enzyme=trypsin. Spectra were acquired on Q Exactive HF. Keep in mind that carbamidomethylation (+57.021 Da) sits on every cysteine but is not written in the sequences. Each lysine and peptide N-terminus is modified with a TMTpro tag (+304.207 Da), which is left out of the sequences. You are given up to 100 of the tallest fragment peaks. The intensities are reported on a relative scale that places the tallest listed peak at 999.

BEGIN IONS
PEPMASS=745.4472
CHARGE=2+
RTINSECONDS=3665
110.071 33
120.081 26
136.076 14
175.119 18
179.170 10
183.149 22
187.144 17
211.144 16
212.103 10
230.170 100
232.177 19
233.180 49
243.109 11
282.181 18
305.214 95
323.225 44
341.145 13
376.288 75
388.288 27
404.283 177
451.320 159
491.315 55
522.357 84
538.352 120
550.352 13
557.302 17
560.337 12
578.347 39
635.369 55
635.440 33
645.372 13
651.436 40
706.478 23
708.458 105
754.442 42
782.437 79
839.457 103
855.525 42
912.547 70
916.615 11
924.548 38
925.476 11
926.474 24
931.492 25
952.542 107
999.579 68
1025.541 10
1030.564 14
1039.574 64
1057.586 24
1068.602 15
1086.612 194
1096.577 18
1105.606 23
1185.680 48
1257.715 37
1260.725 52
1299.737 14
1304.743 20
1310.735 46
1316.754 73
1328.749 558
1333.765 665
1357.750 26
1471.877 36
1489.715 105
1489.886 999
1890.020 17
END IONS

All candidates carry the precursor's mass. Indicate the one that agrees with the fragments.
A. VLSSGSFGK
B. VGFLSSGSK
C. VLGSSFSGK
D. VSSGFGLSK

D

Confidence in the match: 0.99
Identified fragments:
m/z 451.320: y1
m/z 538.352: y2
m/z 651.436: y3
m/z 708.458: y4
m/z 855.525: y5
m/z 912.547: y6
m/z 999.579: y7
m/z 1086.612: y8
m/z 404.283: b1
m/z 491.315: b2
m/z 578.347: b3
m/z 635.369: b4
m/z 782.437: b5
m/z 839.457: b6
m/z 952.542: b7
m/z 1039.574: b8
m/z 1068.602: y8-18
m/z 560.337: b3-18
m/z 376.288: a1
m/z 550.352: a3
m/z 754.442: a5
m/z 924.548: a7
m/z 1489.886: p
m/z 120.081: imm(F)
m/z 305.214: cleaved tag